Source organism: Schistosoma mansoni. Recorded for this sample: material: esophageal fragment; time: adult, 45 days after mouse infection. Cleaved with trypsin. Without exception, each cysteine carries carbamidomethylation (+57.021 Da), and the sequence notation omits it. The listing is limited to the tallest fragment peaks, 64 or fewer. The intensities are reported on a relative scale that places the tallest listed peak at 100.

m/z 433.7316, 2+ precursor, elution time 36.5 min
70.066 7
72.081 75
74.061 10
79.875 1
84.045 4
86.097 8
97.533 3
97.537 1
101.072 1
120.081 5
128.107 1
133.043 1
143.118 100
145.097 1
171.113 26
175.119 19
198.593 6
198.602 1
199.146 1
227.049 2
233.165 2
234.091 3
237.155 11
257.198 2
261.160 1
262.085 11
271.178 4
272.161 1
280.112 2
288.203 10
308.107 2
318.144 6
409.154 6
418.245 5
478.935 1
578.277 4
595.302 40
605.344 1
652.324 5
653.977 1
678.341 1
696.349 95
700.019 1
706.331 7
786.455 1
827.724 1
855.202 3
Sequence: AVTCFIR
Reliability: good, 95%
Molecular formula: C38H63N11O10S
Calculated mass: 865.4480 Da
Mass error: +0.7 ppm
Intensity explained: 86%
Backbone bonds with an ion: 4 of 6
Protein's organism: Schistosoma mansoni
Order taken from the database: A1-V2, C4-F5
Peaks accounted for:
175.12	y1
288.20	y2
595.30	y4
696.35	y5
171.11	b2
272.16	b3
271.18	y2-NH3
418.25	y3-NH3
578.28	y4-NH3
678.34	y5-H2O
143.12	a2
233.17	int(FI-CO)
234.09	int(TC-CO)
261.16	int(FI)
262.09	int(TC)
280.11	int(CF-CO)
308.11	int(CF)
409.15	int(TCF)
72.08	imm(V)
74.06	imm(T)
86.10	imm(L/I)
120.08	imm(F)
133.04	imm(C(cam))